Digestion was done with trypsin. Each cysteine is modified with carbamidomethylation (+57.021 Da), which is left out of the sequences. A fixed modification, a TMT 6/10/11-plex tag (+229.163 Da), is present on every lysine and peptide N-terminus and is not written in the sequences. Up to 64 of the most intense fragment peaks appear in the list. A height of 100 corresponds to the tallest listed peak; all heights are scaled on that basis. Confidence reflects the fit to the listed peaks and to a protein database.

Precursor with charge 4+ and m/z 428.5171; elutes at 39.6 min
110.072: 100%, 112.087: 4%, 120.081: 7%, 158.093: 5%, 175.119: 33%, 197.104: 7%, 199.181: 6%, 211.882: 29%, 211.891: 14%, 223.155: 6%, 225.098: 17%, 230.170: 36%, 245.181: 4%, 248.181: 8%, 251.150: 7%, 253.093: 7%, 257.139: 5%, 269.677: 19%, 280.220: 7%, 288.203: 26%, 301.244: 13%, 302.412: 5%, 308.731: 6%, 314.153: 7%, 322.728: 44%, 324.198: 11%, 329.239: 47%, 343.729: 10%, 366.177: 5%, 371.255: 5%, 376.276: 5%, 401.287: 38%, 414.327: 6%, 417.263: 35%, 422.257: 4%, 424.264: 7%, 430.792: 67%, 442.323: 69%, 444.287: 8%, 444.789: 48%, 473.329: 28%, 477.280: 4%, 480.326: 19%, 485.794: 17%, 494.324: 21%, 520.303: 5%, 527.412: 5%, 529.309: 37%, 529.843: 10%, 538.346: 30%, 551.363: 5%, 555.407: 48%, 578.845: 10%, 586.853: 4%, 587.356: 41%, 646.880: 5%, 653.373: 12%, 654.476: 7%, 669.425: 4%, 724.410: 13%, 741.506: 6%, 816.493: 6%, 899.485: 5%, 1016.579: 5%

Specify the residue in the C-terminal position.
That is arginine (R).

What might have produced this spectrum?
1. KGPFVADHLLR: 99%

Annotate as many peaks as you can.
110.072: imm(H)
444.789: b4++
322.728: b2++
587.356: b7++
401.287: y3
230.170: whole tag
175.119: y1
538.346: y4
288.203: y2
494.324: b5++
269.677: y4++
225.098: internal DH-CO
724.410: y6
653.373: y5
529.843: b6++
578.845: b7-NH3++
253.093: internal DH
424.264: p-NH3++++
251.150: internal HL
120.081: imm(F)
741.506: b3
223.155: internal HL-CO
158.093: y1-NH3
371.255: b3++
646.880: b8-H2O++
366.177: internal DHL
112.087: imm(R-NH3)

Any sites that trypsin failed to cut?
Yes: after K1 (1 in all).